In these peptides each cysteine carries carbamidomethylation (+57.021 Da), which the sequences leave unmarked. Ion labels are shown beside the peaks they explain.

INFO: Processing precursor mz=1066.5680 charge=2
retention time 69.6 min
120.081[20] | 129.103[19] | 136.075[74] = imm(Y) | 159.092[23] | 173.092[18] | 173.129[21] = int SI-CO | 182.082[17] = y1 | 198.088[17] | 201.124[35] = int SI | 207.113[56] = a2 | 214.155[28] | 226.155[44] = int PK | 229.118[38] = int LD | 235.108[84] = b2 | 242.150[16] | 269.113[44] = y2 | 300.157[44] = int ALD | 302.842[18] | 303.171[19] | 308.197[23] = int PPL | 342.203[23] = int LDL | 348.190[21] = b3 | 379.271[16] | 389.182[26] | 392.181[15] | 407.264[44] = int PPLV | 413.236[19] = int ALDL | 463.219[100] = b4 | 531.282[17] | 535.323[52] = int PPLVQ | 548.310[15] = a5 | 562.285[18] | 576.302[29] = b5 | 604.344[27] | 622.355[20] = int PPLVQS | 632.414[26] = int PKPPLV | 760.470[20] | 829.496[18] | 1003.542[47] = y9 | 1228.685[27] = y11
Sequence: YALDLVNDPKPPLVQSISY
Reliability: 0.90
Modified residues: none
Monoisotopic mass: 2131.1201 Da
Error: +0.6 ppm
Explained intensity: 73%
Cleavages seen: 8 of 18
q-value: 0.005
Organism: Planoprotostelium fungivorum
Residues the ladder does not order: Y1-A2, V6-D8, P9-K10, P11-I17

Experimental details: The sample was digested using trypsin. Spectra from Q Exactive HF.